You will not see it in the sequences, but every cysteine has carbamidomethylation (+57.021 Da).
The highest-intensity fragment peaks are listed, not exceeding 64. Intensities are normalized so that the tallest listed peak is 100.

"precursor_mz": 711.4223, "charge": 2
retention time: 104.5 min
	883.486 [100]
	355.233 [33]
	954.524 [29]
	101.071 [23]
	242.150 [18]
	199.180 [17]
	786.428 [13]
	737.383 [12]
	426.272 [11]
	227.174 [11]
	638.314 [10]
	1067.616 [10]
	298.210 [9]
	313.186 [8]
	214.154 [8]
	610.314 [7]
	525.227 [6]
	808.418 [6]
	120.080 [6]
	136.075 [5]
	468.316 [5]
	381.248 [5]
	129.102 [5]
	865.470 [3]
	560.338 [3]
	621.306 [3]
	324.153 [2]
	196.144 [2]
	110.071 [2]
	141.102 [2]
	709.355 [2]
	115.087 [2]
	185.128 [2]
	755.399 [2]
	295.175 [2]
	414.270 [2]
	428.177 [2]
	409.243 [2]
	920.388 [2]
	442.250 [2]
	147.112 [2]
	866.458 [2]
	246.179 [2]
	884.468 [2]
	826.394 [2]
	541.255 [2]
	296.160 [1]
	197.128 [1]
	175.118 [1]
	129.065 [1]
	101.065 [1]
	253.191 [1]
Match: LLQIAPPESNIVK (very strong, 99%)
PTMs: none | Chemical formula: C65H112N16O19 | Calculated monoisotopic mass: 1420.8290 Da | Bonds covered: 8 of 12 | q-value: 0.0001 | Source protein: Osmiophilic body protein G377 (PBANKA_1463000, A0A509B231) | Taxon: Plasmodium berghei | Neutral mass: 1420.830 Da
Assignments: 883.486 -> y8+ | 355.233 -> b3+ | 954.524 -> y9+ | 101.071 -> imm Q | 242.150 -> internal-LQ | 199.180 -> a2+ | 786.428 -> y7+ | 426.272 -> internal-LQIA | 227.174 -> b2+ | 638.314 -> internal-PPESNI | 1067.616 -> y10+ | 313.186 -> internal-QIA | 214.154 -> internal-LQ-CO | 525.227 -> internal-PPESN | 468.316 -> b4+ | 129.102 -> y1-H2O+ | 865.470 -> y8-H2O+ | 560.338 -> y5+ | 324.153 -> internal-PPE | 185.128 -> internal-IA | 428.177 -> internal-PESN | 442.250 -> y8++ | 147.112 -> y1+ | 866.458 -> y8-NH3+ | 246.179 -> y2+

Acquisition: Digestion was done with trypsin. Recorded on Q Exactive Plus.